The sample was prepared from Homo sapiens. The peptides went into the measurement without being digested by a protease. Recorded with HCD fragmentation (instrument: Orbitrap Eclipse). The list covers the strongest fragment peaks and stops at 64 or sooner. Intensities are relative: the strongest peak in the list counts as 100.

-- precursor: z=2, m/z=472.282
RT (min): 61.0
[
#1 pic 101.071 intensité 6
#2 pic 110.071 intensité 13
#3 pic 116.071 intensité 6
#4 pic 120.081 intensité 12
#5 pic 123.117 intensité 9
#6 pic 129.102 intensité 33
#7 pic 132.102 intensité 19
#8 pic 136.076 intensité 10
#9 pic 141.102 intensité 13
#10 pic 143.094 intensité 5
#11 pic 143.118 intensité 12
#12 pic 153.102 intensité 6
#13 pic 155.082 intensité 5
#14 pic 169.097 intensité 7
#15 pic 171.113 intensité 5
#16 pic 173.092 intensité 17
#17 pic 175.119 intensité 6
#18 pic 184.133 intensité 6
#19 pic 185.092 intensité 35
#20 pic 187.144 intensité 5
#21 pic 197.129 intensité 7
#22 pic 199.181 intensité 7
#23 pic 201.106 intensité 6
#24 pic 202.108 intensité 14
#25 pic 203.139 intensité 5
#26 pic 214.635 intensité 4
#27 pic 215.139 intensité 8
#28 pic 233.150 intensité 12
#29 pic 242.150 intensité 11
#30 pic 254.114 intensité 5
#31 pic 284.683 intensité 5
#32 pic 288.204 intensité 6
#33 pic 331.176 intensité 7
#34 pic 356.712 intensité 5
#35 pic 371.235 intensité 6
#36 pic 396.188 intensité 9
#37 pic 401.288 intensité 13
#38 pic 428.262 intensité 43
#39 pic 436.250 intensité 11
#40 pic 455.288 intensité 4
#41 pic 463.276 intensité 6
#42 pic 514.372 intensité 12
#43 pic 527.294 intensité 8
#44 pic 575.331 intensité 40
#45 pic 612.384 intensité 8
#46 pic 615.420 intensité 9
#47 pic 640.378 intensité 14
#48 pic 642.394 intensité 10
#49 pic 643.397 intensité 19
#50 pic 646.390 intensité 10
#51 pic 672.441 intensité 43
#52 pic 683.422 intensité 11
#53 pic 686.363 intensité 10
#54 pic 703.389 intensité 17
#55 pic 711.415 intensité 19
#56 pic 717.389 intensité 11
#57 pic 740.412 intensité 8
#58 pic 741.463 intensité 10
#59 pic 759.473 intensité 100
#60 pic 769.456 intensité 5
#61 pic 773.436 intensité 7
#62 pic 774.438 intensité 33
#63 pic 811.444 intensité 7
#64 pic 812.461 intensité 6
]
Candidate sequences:
1. SPSGTILRL: 99%
Molecular formula: C41H74N12O13
Intensity explained: 32%
Cleavages seen: 7 of 8
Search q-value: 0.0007
Source protein: Syntaxin-binding protein 5 (STXBP5, Q5T5C0)
Residues: 846-854
Neutral mass: 942.549 Da
Order not shown by the fragments: S1-P2
Fragment annotation: 759.473: y7, 672.441: y6, 185.092: b2, 132.102: y1, 401.288: y3, 514.372: y4, 741.463: y7-H2O, 615.420: y5, 288.204: y2, 812.461: b8, 463.276: precursor-H2O 2+, 371.235: y7-H2O 2+, 254.114: b3-H2O